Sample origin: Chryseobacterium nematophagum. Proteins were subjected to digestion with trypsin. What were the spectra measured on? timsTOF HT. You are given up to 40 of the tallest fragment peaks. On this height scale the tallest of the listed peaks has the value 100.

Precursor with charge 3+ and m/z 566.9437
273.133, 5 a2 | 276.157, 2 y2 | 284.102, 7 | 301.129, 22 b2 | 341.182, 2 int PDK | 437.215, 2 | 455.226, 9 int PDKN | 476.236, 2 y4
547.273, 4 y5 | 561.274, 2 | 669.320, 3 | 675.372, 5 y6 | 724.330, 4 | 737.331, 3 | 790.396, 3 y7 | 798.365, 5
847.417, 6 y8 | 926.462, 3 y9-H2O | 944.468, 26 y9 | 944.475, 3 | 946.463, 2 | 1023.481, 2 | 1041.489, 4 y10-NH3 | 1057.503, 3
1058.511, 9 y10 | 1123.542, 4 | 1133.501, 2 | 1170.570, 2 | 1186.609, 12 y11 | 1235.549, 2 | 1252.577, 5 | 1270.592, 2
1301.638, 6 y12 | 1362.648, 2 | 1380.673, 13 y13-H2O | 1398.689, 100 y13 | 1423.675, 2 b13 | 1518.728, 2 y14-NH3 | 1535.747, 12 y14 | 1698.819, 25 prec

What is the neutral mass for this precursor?
Evaluating 3 × (m/z − 1.00728) gives 1697.809 Da.

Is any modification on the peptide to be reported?
Negative.

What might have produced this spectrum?
YHPDKNPGDKAAEEK (almost certain)

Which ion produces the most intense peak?
The peak at m/z 1398.689 is y13: the last 13 residues (PDKNPGDKAAEEK), charge 1+.

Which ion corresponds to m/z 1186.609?
The peak at m/z 1186.609 is assigned to y11, which represents the last 11 residues (KNPGDKAAEEK), charge 1+.

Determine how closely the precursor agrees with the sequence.
The theoretical value, m/z 566.9409, yields a relative error of +4.9 ppm.